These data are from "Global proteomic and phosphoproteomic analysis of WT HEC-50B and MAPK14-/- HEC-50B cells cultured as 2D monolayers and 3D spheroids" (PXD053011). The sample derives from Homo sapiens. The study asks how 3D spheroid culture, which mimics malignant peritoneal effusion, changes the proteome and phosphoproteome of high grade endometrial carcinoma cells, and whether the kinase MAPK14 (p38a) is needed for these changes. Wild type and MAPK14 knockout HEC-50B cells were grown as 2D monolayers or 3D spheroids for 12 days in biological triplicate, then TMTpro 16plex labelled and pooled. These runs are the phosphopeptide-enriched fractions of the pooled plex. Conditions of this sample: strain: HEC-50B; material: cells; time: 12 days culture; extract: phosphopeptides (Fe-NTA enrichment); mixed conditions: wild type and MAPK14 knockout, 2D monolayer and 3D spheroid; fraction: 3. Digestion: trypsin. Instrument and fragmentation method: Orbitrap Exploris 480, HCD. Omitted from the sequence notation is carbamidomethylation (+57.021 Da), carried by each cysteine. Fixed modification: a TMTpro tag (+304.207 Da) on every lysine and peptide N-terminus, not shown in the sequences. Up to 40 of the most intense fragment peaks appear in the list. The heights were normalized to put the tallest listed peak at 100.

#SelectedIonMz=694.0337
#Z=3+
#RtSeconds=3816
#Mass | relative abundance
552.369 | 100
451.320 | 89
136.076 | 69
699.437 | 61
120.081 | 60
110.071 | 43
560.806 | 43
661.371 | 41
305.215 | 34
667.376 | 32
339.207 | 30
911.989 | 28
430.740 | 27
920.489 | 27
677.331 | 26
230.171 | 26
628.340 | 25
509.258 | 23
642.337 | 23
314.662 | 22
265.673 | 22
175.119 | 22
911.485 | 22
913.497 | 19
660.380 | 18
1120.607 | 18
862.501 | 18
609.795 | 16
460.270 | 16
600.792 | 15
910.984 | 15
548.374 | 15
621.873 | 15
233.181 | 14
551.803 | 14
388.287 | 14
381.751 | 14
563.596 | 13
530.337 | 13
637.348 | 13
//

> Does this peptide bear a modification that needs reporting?
Yes, it has phosphorylation on S2.

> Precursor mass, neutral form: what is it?
A neutral mass of 2079.079 Da follows from (m/z − 1.00728) × 3.

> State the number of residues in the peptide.
Number of residues: 11.

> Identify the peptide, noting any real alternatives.
RS[Phospho]FLESNYFTK
Estimated confidence: 0.99
Alternative assignments: -

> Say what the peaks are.
y2 552.369, y1 451.320, immonium Y 136.076, y3 699.437, immonium F 120.081, b7-H3PO4²⁺ 560.806, prec-H3PO4³⁺ 661.371, intact tag 305.215, b3-H3PO4²⁺ 339.207, b5²⁺ 509.258, b8-H3PO4²⁺ 642.337, b2²⁺ 314.662, b2-H3PO4²⁺ 265.673, b7-H3PO4 1120.607, y4 862.501, b7²⁺ 609.795, b5-H3PO4²⁺ 460.270, b7-H2O²⁺ 600.792, b2-H3PO4 530.337

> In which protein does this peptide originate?
Zinc finger C3H1 domain-containing protein (ZFC3H1, O60293), residues 1045 to 1055.

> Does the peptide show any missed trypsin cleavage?
Yes, 1: after R1.